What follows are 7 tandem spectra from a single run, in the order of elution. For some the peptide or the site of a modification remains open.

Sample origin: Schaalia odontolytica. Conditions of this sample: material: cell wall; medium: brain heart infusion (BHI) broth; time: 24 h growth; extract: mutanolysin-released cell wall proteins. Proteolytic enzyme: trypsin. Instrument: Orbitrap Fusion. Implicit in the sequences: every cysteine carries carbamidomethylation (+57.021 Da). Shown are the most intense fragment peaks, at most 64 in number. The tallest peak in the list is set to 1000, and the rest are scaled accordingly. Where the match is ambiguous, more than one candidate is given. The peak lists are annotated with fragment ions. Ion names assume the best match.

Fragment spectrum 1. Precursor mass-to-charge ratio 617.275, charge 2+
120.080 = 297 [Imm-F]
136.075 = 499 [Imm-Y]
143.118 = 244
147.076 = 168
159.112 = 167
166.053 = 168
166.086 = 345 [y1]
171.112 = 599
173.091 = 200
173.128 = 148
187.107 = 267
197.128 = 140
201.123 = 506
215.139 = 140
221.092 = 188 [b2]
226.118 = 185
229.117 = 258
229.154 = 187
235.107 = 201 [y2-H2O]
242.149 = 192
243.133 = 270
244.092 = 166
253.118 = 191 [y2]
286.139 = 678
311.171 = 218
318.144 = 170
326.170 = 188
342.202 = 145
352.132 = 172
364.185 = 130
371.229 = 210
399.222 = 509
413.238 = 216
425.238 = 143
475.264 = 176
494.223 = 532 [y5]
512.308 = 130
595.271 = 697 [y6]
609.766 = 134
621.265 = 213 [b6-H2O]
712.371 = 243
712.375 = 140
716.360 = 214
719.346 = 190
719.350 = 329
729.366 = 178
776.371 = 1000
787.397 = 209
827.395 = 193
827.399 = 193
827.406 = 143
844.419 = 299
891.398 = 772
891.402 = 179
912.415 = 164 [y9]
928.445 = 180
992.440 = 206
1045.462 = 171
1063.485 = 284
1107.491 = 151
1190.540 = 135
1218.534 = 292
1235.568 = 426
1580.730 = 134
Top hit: YGTPGYTPSGSF
How sure: near certain, 99%
Formula: C57H76N12O19
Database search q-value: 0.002

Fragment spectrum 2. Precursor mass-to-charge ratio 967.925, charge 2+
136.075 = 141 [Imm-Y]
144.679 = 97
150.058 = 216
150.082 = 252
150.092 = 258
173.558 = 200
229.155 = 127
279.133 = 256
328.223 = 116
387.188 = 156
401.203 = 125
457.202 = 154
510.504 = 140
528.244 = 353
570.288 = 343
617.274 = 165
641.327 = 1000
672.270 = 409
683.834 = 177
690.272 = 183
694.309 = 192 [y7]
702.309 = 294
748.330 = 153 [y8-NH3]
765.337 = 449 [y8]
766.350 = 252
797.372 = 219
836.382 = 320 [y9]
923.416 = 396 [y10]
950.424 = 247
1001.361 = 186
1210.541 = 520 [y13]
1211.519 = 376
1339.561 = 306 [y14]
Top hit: VSYSSAEGTESAASSSSGNR selected as M+1
How sure: very likely, 90%
Formula: C75H120N24O36
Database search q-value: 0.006

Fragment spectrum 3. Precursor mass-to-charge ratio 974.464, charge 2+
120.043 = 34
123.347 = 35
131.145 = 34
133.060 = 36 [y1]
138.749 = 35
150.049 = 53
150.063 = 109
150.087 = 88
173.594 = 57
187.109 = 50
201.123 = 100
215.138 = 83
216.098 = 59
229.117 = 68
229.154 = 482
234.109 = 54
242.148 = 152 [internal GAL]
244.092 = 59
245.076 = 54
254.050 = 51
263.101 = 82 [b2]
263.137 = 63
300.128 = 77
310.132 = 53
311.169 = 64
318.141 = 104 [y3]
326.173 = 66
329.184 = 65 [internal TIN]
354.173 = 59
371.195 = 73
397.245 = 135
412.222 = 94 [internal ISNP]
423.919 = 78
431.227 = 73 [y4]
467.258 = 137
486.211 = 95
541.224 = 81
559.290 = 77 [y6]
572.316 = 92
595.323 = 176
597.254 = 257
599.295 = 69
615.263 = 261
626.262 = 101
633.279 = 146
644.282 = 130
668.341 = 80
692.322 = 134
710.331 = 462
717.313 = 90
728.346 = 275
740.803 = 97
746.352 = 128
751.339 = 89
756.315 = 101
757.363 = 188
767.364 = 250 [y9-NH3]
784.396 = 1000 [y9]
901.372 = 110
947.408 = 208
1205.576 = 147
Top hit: FDASTINTISNPGAGALQGN
How sure: toss-up, 50%
Also possible: none of these [toss-up, 50%]

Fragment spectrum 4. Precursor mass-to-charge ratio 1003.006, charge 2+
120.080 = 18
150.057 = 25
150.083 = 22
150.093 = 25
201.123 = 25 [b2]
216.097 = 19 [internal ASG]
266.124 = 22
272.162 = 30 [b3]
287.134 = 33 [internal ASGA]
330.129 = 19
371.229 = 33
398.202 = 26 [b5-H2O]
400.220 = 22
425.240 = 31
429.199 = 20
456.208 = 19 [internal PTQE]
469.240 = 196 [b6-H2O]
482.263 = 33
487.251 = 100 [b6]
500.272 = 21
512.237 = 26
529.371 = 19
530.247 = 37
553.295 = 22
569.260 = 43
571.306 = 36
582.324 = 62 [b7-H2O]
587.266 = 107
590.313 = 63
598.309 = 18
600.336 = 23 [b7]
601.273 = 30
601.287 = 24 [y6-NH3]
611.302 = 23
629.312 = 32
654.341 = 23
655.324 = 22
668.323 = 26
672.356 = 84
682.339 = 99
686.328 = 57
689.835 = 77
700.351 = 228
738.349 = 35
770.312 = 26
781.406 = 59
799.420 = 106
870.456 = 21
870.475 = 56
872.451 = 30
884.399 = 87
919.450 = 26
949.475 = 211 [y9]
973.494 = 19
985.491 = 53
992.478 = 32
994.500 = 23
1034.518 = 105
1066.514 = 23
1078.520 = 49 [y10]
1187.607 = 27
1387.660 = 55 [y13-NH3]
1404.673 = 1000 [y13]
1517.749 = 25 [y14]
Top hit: TVASGAIPTQEPAYGELGSR selected as M+1
How sure: very likely, 90%
Formula: C86H138N24O31
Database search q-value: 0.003

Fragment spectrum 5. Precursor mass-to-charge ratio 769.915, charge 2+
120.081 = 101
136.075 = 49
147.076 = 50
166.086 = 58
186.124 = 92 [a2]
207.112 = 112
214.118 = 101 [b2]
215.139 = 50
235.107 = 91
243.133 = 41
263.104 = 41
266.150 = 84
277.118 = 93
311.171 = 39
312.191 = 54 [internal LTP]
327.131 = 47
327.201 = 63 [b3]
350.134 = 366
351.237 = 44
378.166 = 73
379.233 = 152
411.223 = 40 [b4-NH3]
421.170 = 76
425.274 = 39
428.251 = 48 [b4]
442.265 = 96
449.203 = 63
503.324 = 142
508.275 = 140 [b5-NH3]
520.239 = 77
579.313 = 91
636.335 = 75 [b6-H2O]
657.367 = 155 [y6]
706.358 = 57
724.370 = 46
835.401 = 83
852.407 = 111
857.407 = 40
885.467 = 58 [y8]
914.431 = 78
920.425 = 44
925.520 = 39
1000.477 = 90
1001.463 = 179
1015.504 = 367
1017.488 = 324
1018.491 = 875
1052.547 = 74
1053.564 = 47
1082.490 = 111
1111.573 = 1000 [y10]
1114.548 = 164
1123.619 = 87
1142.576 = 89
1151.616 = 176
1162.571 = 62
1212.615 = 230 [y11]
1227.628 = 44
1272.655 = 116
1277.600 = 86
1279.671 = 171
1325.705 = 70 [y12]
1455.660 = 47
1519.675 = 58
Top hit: NVLTPEEVPQVSAR
How sure: likely, 70%
Also possible: none of these [long shot, 30%]

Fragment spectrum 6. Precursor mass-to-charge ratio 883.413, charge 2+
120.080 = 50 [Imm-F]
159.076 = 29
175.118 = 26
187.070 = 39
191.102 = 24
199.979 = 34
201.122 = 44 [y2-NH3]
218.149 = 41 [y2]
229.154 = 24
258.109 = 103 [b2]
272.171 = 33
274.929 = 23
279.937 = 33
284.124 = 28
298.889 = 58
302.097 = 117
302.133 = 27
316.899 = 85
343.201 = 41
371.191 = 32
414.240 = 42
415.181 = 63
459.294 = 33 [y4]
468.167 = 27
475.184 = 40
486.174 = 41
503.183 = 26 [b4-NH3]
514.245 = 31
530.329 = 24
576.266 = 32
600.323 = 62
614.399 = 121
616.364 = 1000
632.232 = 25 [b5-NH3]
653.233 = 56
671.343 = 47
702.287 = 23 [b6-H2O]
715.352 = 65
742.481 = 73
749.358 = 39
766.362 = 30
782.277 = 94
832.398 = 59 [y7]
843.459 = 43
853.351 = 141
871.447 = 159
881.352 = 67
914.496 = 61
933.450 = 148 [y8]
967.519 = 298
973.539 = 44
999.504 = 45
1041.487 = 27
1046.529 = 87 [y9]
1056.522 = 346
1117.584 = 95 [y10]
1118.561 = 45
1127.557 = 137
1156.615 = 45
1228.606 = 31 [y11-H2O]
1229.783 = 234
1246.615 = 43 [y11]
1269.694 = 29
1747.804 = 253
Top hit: QEDFEALTDEELQAK
How sure: near certain, 99%
Formula: C75H116N18O31
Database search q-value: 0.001

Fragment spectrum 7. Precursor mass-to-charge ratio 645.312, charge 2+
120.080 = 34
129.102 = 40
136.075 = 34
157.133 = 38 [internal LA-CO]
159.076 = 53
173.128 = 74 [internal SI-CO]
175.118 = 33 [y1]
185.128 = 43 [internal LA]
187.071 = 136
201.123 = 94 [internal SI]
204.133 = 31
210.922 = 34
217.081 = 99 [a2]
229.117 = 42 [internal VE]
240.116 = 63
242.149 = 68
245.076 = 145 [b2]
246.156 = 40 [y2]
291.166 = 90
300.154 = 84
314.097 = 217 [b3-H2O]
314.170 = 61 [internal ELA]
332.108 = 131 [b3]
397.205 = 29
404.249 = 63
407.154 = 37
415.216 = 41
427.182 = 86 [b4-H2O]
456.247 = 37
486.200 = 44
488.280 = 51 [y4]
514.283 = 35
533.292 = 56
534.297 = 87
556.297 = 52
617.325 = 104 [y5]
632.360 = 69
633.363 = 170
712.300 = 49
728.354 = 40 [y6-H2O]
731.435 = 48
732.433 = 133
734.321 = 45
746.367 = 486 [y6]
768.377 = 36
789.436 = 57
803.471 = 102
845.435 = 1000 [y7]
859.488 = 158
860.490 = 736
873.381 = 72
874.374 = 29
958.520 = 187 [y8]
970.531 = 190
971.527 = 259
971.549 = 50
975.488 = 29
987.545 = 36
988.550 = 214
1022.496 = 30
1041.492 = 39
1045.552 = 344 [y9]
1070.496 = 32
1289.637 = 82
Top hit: DESIVEEELAR
How sure: near certain, 99%
Formula: C53H88N14O23
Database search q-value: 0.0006